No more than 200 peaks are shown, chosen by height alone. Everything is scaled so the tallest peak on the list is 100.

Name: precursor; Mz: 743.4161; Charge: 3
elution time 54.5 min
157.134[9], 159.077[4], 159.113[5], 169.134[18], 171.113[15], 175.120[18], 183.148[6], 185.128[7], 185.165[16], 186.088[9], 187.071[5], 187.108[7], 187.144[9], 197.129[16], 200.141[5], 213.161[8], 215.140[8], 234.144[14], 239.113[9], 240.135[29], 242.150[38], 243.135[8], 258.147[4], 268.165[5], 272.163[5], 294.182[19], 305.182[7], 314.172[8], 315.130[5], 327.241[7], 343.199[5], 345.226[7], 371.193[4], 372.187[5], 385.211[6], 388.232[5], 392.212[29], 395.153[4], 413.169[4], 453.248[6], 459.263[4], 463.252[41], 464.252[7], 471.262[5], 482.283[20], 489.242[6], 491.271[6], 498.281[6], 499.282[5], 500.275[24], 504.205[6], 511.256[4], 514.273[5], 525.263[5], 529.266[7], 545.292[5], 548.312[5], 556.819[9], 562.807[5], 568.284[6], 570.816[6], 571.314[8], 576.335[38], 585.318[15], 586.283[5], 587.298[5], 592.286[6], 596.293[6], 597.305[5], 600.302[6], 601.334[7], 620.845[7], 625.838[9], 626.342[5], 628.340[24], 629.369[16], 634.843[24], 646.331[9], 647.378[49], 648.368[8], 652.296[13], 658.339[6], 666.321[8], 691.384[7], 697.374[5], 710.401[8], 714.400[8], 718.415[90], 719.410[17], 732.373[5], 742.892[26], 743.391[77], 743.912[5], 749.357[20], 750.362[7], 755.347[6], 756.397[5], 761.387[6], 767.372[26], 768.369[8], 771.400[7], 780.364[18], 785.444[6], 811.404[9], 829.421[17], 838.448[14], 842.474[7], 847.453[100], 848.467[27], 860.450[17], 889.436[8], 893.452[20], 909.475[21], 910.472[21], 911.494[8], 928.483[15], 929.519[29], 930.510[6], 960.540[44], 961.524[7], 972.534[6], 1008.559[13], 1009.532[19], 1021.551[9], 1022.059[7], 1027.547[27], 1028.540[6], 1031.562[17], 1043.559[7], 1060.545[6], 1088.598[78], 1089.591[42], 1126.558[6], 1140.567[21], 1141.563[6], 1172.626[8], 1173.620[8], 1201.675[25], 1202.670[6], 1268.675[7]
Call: EKNVDKDVVLGALEAALASASK
Estimated confidence: 99%
Precursor error: +9.2 ppm; Intensity explained: 49%; Backbone bonds with an ion: 18 of 21; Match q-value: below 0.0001; Precursor neutral mass: 2227.226 Da
Assigned peaks: AL-CO internal = 157.134 | AS internal = 159.077 | LG internal = 171.113 | AL internal = 185.128 | VL-CO internal = 185.165 | VL internal = 213.161 | LE-CO internal = 215.140 | y(2) = 234.144 | b(2)-H2O = 240.135 | LGA internal = 242.150 | LE internal = 243.135 | b(2) = 258.147 | y(3) = 305.182 | DVV internal = 314.172 | VDK internal = 343.199 | GALE internal = 371.193 | b(3) = 372.187 | ALEA internal = 385.211 | y(4) = 392.212 | b(4)-H2O = 453.248 | y(5) = 463.252 | y(5) 13C = 464.252 | b(4) = 471.262 | b(9)²⁺ = 514.273 | b(10)²⁺ = 570.816 | b(10)²⁺ 13C = 571.314 | y(6) = 576.335 | b(5) = 586.283 | y(13)²⁺ = 601.334 | b(12)-H2O²⁺ = 625.838 | b(12)-H2O²⁺ 13C = 626.342 | y(7)-H2O = 629.369 | b(12)²⁺ = 634.843 | y(7) = 647.378 | b(13)²⁺ = 691.384 | y(8) = 718.415 | b(7)-H2O = 811.404 | b(7) = 829.421 | y(9) = 847.453 | b(8)-H2O = 910.472 | b(8) = 928.483 | y(10) = 960.540 | b(9)-H2O = 1009.532 | b(9) = 1027.547 | y(11) = 1031.562 | y(12) = 1088.598 | y(13) = 1201.675 | y(13) 13C = 1202.670 | b(12) = 1268.675
Probable second peptide in the scan: THLQDATPLTLGQEFSGYVAQLDHGIR/4 at m/z 742.63, with y(1) = 175.120 | b(2) = 239.113 | y(3) = 345.226 | y(4) = 482.283 | b(6) = 666.321 | b(7) = 767.372 | y(7) = 838.448 | y(9) = 1008.559

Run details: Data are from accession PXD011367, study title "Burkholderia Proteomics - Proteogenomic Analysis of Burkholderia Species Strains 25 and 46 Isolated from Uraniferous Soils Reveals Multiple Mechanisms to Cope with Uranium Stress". The biological material was derived from Burkholderia sp. H5.7(2011). Protein cleavage by trypsin. Measurements were performed with Q Exactive as the instrument.